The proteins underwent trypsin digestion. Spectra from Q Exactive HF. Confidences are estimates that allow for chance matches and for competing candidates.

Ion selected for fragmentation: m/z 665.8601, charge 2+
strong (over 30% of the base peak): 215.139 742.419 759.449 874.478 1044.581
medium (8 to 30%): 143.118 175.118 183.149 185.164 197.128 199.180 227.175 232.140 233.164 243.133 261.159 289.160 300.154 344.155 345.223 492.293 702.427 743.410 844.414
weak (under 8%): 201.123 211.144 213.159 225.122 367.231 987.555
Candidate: ASQGIN[Deamidated]GPLFIGR (confidence 0.99)
Formula: C59H95N17O18; Theoretical neutral mass: 1329.7041 Da; Error: +1.2 ppm; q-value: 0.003; Order taken from the database: A1-Q3, P8-L9
Assignments:
m/z 175.118: y1
m/z 232.140: y2
m/z 345.223: y3
m/z 492.293: y4
m/z 702.427: y6
m/z 759.449: y7
m/z 874.478: y8
m/z 987.555: y9
m/z 1044.581: y10
m/z 344.155: b4
m/z 742.419: y7-NH3
m/z 183.149: internal PL-CO
m/z 211.144: internal PL
m/z 233.164: internal LF-CO
m/z 261.159: internal LF